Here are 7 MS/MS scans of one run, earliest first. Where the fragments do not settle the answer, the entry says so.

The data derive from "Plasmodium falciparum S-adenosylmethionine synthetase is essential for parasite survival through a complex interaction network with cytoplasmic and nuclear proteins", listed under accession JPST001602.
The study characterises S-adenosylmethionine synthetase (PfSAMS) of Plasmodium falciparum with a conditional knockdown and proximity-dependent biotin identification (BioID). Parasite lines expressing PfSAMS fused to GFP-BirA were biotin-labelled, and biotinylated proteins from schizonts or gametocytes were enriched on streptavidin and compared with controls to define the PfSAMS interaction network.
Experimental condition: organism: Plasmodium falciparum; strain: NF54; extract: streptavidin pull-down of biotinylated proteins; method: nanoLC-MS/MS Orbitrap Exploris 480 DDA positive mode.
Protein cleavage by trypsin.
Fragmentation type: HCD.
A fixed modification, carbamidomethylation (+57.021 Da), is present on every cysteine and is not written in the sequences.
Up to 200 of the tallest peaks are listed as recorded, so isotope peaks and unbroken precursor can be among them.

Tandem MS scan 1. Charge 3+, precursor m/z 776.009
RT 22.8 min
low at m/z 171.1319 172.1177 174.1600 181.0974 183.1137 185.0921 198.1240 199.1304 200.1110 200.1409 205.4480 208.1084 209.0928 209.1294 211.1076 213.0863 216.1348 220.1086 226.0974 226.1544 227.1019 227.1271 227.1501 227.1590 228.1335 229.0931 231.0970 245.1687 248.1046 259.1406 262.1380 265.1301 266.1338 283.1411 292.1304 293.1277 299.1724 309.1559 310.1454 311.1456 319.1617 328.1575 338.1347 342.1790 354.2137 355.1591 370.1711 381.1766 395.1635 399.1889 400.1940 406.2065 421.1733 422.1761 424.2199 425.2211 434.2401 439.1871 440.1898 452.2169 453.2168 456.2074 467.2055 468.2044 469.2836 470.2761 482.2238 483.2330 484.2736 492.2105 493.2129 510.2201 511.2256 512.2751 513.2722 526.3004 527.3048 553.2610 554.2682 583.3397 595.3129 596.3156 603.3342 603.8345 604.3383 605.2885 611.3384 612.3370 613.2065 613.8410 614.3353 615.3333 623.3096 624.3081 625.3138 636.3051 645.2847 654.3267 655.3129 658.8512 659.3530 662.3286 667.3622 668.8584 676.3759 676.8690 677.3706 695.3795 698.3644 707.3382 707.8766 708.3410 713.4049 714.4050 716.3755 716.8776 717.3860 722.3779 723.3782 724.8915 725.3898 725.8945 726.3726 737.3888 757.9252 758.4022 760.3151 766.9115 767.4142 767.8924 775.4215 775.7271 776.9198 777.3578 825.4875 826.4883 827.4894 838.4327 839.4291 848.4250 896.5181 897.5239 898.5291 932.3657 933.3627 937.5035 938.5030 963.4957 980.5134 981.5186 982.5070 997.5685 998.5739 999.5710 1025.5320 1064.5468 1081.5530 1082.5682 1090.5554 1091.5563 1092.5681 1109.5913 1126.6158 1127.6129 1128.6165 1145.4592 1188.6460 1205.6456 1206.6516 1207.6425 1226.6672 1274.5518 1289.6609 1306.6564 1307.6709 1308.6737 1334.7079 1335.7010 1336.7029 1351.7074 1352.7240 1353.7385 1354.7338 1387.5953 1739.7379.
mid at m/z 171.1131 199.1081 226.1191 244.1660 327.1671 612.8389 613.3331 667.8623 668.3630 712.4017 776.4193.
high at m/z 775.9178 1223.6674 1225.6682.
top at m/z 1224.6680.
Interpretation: LNNMNTNHIENVGDDYYGDK
Est. probability: 0.60
Annotated peaks: 262.14 [y2 +DK], 319.16 [y3 +G], 482.22 [y4 +Y], 645.28 [y5 +Y], 760.32 [y6 +D], 932.37 [y8 +GD], 1145.46 [y10 +NV], 1387.60 [y12 +IE], 1739.74 [y15 +TNH], 228.13 [b2 +LN], 342.18 [b3 +N], 211.11 [b2-NH3], 200.14 [a2], 933.36 [y8 isotope]
Probable second peptide in the scan: TPQPETAIVSGPQPK/2 at m/z 775.42, with 199.11 [b2], 244.17 [y2], 327.17 [b3], 424.22 [b4], 526.30 [y5], 553.26 [b5], 613.33 [y6], 712.40 [y7], 825.49 [y8], 838.43 [b8], 896.52 [y9], 937.50 [b9], 997.57 [y10], 1081.55 [b11], 1126.62 [y11], 1223.67 [y12], 1306.66 [b13]

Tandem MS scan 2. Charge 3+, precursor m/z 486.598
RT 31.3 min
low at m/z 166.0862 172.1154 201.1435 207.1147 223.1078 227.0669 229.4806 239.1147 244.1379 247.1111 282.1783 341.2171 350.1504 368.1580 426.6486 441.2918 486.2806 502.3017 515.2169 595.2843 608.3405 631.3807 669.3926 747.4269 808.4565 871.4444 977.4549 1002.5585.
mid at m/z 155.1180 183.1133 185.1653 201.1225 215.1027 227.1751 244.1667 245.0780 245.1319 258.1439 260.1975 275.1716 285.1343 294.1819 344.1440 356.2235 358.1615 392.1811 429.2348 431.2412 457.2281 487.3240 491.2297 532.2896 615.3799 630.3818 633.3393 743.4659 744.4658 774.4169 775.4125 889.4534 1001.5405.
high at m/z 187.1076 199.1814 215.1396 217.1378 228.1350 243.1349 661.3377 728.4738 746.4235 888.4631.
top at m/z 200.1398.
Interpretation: IEDVLNIETHFK
Est. probability: 0.90
Modified residues: none | Calculated monoisotopic mass: 1456.7562 Da | Share of listed intensity explained: 25% | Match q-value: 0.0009
Annotated peaks: 294.18 [y2 +FK], 431.24 [y3 +H], 532.29 [y4 +T], 661.34 [y5 +E], 774.42 [y6 +I], 888.46 [y7 +N], 1001.54 [y8 +L], 243.13 [b2 +IE], 358.16 [b3 +D], 457.23 [b4 +V], 215.14 [a2], 429.23 [a4], 341.22 [int LNI], 344.14 [int EDV], 368.16 [int ETH], 244.14 [b2 isotope]

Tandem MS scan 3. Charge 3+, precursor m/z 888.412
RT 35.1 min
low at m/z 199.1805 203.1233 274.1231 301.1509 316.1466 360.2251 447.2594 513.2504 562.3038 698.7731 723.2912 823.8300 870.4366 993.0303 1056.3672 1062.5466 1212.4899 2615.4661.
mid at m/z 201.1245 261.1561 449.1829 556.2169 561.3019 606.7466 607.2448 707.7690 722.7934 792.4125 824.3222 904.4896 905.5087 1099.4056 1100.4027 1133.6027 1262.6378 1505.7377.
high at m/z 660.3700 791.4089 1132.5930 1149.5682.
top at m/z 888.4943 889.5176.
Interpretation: SDPSSNHMNEMTTVDLIMVNSVNK
Est. probability: 0.90
Modified residues: none | Calculated monoisotopic mass: 2662.2037 Da | Share of listed intensity explained: 41% | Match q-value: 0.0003
Annotated peaks: 261.16 [y2 +NK], 360.23 [y3 +V], 447.26 [y4 +S], 561.30 [y5 +N], 660.37 [y6 +V], 791.41 [y7 +M], 904.49 [y8 +I], 1132.59 [y10 +DL], 1099.41 [b10], 823.83 [b15 2+], 707.77 [b13-H2O 2+], 201.12 [int TV], 301.15 [int VNS], 562.30 [y5 isotope], 792.41 [y7 isotope], 1100.40 [b10 isotope], 1133.60 [y10 isotope]

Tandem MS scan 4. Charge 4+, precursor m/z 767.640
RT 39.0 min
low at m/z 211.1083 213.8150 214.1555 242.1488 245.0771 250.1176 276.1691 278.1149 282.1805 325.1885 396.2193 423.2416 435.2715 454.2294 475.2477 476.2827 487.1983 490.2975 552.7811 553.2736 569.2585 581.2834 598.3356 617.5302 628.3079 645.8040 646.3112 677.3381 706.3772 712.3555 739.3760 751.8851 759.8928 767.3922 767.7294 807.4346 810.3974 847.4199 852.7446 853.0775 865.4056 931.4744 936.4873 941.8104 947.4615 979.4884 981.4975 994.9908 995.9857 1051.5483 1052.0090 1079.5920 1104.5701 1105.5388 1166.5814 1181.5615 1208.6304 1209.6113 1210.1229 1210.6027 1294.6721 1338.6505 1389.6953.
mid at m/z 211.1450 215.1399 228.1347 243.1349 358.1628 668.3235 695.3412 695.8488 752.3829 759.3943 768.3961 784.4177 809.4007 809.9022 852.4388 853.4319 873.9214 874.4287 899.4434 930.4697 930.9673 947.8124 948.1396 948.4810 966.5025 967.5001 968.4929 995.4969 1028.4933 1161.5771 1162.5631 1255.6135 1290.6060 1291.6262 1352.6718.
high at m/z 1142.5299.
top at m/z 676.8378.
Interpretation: NLSVVHSTQIEIEDIVEGHNFSETLTR
Est. probability: 0.99
Modified residues: none | Calculated monoisotopic mass: 3066.5258 Da | Share of listed intensity explained: 38% | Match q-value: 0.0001
Annotated peaks: 276.17 [y2 +TR], 490.30 [y4 +TL], 706.38 [y6 +SE], 853.43 [y7 +F], 967.50 [y8 +N], 552.78 [y9 2+ +H], 1161.58 [y10 +G], 581.28 [y10 2+], 1290.61 [y11 +E], 645.80 [y11 2+], 1389.70 [y12 +V], 695.34 [y12 2+], 751.89 [y13 2+ +I], 809.40 [y14 2+ +D], 873.92 [y15 2+ +E], 930.47 [y16 2+ +I], 994.99 [y17 2+ +E], 1051.55 [y18 2+ +I], 1209.61 [y21 2+ +STQ], 947.46 [y25 3+], 228.13 [b2 +NL], 966.50 [b9], 1079.59 [b10 +I], 1208.63 [b11 +E], 865.41 [y15-NH3 2+], 211.11 [b2-NH3], 396.22 [b4-H2O], 475.25 [b9-NH3 2+], 358.16 [int IED], 646.31 [y11 2+ isotope], 695.85 [y12 2+ isotope], 752.38 [y13 2+ isotope], 809.90 [y14 2+ isotope], 810.40 [y14 2+ 2nd isotope], 874.43 [y15 2+ isotope], 930.97 [y16 2+ isotope], 931.47 [y16 2+ 2nd isotope], 995.50 [y17 2+ isotope], 1210.12 [y21 2+ isotope]

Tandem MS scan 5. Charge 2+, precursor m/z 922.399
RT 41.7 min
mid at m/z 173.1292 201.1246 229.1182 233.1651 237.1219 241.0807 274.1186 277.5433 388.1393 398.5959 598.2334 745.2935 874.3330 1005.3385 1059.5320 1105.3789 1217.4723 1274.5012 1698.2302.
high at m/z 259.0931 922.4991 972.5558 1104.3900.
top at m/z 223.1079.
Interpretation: VEEEEEEDDLGFSLFG
Est. probability: 0.90
Modified residues: none | Calculated monoisotopic mass: 1842.7683 Da | Share of listed intensity explained: 57% | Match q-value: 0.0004
Annotated peaks: 223.11 [y2 +FG], 229.12 [b2 +VE], 745.29 [b6], 874.33 [b7 +E], 1104.39 [b9 +DD], 1217.47 [b10 +L], 1274.50 [b11 +G], 598.23 [b5-H2O], 201.12 [a2], 241.08 [int EE-H2O], 259.09 [int EE], 388.14 [int EEE]

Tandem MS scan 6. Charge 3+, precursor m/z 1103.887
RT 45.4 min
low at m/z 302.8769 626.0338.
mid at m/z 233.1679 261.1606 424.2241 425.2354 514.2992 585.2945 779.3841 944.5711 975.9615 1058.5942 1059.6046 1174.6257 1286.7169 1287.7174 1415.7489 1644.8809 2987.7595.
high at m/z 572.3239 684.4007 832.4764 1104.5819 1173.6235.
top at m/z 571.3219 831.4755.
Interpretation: IFYISAVNNEGESNQDIELDNIFLGPIER
Est. probability: 0.90
Modified residues: none | Calculated monoisotopic mass: 3308.6201 Da | Share of listed intensity explained: 81% | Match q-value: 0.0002
Annotated peaks: 514.30 [y4], 571.32 [y5 +G], 684.40 [y6 +L], 831.48 [y7 +F], 944.57 [y8 +I], 1058.59 [y9 +N], 1173.62 [y10 +D], 1286.72 [y11 +L], 1415.75 [y12 +E], 261.16 [b2 +IF], 424.22 [b3 +Y], 233.17 [a2], 572.32 [y5 isotope], 832.48 [y7 isotope], 1059.60 [y9 isotope], 1174.63 [y10 isotope], 1287.72 [y11 isotope]

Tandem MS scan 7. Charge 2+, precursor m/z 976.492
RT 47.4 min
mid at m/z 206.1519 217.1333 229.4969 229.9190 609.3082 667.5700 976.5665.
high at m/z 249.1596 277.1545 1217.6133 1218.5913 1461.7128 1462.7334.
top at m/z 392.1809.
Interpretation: YLDVPFPNLCDIMNLK
Est. probability: 0.90
Modified residues: only the fixed ones | Calculated monoisotopic mass: 1950.9583 Da | Share of listed intensity explained: 56% | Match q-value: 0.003
Annotated peaks: 1217.61 [y10], 609.31 [y10 2+], 1461.71 [y12 +PF], 277.15 [b2 +YL], 392.18 [b3 +D], 249.16 [a2]